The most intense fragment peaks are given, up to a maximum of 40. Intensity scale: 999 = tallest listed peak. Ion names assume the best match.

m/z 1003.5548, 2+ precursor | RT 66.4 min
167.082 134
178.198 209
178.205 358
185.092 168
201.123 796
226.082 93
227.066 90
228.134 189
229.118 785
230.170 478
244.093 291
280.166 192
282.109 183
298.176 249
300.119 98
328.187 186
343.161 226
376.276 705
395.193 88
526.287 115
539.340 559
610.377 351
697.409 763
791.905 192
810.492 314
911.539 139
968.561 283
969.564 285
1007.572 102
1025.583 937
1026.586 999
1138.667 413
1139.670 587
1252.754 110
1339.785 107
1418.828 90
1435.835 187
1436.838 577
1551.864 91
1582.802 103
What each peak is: y_1 +K(tmt) = 376.276, y_2 +Y = 539.340, y_3 +A = 610.377, y_4 +S = 697.409, y_5 +I = 810.492, y_6 +T = 911.539, y_7 +G = 968.561, y_8 +G = 1025.583, y_9 +L = 1138.667, y_12 +PSL = 1435.835, b_2 +DL = 229.118, b_3 +V = 328.187, y_8-H2O = 1007.572, a_2 = 201.123, int(PS-H2O) = 167.082, int(PS) = 185.092, int(VQ) = 228.134, int(QD) = 244.093, int(PSL-H2O) = 280.166, int(DPS-H2O) = 282.109, int(PSL) = 298.176, int(DPS) = 300.119, int(VQD) = 343.161, tag ion = 230.170, y_7 iso1 = 969.564, y_8 iso1 = 1026.586
Peptide call: DLVQDPSLLGGTISAYK(tmt) (almost certain, 99%)
Modified residues: a TMT 6/10/11-plex tag on K17
Molecular formula: C87[13C]4H149N20[15N]O29
Calculated monoisotopic mass: 2005.0935 Da
Matched intensity: 78%
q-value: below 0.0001
Measured neutral mass: 2005.095 Da

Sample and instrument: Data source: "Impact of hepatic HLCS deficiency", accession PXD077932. The sample derives from Mus musculus. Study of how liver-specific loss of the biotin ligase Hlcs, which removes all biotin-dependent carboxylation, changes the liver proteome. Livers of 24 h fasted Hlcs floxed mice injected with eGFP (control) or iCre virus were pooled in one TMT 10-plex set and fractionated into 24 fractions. Experimental condition: run type: fraction series; material: liver; genotype: Hlcs floxed; time: 24 h fasted; tmt mix: eGFP-injected control and iCre-injected Hlcs liver knockout; fraction: 13. Protease for the digest: trypsin. The mass spectrometer used was Orbitrap Fusion Lumos, with HCD as the fragmentation method.